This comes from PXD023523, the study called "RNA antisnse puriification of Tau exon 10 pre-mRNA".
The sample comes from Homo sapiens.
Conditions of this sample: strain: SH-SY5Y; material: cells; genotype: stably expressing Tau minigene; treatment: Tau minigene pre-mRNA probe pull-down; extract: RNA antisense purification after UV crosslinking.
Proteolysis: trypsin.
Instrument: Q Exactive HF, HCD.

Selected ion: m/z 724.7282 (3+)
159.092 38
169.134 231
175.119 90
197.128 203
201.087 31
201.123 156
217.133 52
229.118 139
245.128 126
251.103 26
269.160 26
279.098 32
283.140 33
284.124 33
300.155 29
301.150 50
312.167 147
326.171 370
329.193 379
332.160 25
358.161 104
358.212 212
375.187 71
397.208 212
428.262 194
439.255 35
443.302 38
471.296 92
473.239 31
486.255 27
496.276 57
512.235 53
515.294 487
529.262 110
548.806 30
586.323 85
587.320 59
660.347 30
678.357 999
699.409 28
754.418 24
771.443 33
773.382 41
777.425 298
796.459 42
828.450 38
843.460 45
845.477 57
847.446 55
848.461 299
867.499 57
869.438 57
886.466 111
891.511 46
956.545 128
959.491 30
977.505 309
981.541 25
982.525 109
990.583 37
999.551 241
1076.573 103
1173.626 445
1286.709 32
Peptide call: DLEK(+43.01)PFLLPVEAVYSVPGR
How sure: 90%
PTMs: carbamylation on K4 | Calculated mass: 2171.1627 Da | Precursor error: +0.1 ppm | Share of listed intensity explained: 88% | Bonds covered: 15 of 18 | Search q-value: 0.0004
Ion assignments: 175.12 is y1, 329.19 is y3, 428.26 is y4, 515.29 is y5, 678.36 is y6, 777.43 is y7, 848.46 is y8, 977.51 is y9, 1076.57 is y10, 1173.63 is y11, 587.32 is y11²⁺, 1286.71 is y12, 229.12 is b2, 358.16 is b3, 529.26 is b4, 773.38 is b6, 886.47 is b7, 999.55 is b8, 548.81 is b9²⁺, 312.17 is y3-NH3, 660.35 is y6-H2O, 959.49 is y9-H2O, 512.24 is b4-NH3, 869.44 is b7-NH3, 981.54 is b8-H2O, 982.53 is b8-NH3, 201.12 is a2, 169.13 is internal-PV-CO, 197.13 is internal-PV, 201.09 is internal-EA, 217.13 is internal-PF-CO, 245.13 is internal-PF, 251.10 is internal-YS, 269.16 is internal-K(+43.01)P, 283.14 is internal-EK(+43.01)-H2O, 300.16 is internal-VEA, 301.15 is internal-EK(+43.01), 326.17 is internal-PVE, 358.21 is internal-PFL, 397.21 is internal-PVEA, 439.26 is internal-LPVE, 471.30 is internal-PFLL, 496.28 is internal-PVEAV